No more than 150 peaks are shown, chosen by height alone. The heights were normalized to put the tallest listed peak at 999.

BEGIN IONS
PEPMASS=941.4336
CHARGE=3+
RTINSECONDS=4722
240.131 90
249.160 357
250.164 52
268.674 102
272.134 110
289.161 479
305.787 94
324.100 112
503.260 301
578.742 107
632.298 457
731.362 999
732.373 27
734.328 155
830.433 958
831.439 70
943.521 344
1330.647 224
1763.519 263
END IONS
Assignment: YIDDDGNEAEKEIEEEIVVEVDNR
Chance of being right: 0.90
Elemental formula: C118H184N30O50 | Monoisotopic mass: 2821.2778 Da | Mass error: +0.4 ppm | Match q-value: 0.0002 | Protein match: ER membrane protein complex subunit 10 (CAALFM_CR10130WA, A0A1D8PU54) | Observed mass: 2821.279 Da | Stretches of unproven order: Y1-I13, V21-D22, N23-R24
Interpreted peaks:
mz,ion
731.362,y6
830.433,y7
289.161,y2
632.298,y5
249.160,a2
943.521,y8
503.260,y4
1330.647,y11
272.134,y2-NH3
831.439,y7 isotope
250.164,a2 isotope

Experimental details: Sample origin: Candida albicans. Experimental condition: strain: T0; genotype: wild type; material: cells; medium: YPD; time: exponential phase (OD 1.0-1.5). The peptides result from digestion with trypsin. Run on Q Exactive.